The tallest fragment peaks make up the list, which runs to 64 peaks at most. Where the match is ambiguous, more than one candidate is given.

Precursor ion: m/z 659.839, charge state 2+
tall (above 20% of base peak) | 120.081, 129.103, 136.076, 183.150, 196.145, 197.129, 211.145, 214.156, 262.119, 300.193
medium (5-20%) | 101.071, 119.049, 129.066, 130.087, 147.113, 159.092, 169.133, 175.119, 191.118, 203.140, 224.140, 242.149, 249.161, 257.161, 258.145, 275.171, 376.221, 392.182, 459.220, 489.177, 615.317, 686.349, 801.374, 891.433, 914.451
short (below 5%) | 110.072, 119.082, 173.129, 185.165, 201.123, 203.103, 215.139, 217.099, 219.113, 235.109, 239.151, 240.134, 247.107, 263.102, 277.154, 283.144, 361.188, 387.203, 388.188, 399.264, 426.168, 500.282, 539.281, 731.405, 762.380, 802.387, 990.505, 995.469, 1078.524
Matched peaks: 147.11 y1 +K | 275.17 y2 +Q | 376.22 y3 +T | 539.28 y4 +Y | 686.35 y5 +F | 801.37 y6 +D | 914.45 y7 +L | 242.15 b2 +QI | 129.10 y1-H2O | 130.09 y1-NH3 | 257.16 y2-H2O | 258.15 y2-NH3 | 392.18 y6-H2O(2+) | 224.14 b2-H2O | 387.20 b3-H2O | 388.19 b3-NH3 | 500.28 b4-H2O | 615.32 b5-H2O | 762.38 b6-H2O | 101.07 a1 | 214.16 a2 | 235.11 DF-CO internal | 249.16 IY-CO internal | 263.10 DF internal | 277.15 IY internal | 426.17 DFY internal | 120.08 F immonium | 136.08 Y immonium
Hits:
1. QIYLDFYTQK	0.99
PTMs: none
Formula: C63H91N13O18
Bonds covered: 8 of 9
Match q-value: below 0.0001
Order not fixed by the main ion series: Q1-I2

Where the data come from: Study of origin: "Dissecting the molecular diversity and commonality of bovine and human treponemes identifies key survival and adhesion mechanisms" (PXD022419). Sample conditions: material: cell pellet. Cleavage enzyme: trypsin. Instrument for these spectra: Q Exactive.